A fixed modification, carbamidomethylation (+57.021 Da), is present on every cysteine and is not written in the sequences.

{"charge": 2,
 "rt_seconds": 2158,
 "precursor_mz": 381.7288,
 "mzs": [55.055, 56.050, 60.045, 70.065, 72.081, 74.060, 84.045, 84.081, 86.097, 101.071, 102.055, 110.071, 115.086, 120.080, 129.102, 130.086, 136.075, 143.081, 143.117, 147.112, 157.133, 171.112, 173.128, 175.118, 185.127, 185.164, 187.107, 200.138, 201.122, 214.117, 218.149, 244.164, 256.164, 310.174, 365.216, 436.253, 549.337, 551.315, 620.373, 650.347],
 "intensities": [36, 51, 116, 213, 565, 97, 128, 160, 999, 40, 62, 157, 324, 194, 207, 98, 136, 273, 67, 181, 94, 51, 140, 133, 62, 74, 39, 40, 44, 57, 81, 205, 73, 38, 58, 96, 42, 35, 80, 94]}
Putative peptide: AAAIAFAK
Chance of being right: 99%
Formula: C36H59N9O9 | Bonds covered: 6 of 7 | Taxon: Sparus aurata
Peak labels: K-NH3 immonium at 84.081 | L/I immonium at 86.097 | a2 at 115.086 | F immonium at 120.080 | y1-H2O at 129.102 | y1-NH3 at 130.086 | b2 at 143.081 | y1 at 147.112 | internal AI-CO at 157.133 | internal AI at 185.127 | y2-H2O at 200.138 | y2-NH3 at 201.122 | b3 at 214.117 | y2 at 218.149 | internal AAI at 256.164 | y3 at 365.216 | y4 at 436.253 | y5 at 549.337 | y6 at 620.373

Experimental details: Organism(s): Sparus aurata. The sample: material: skin mucus; treatment: hypoxia. Digest: trypsin. Acquisition was done on Q Exactive.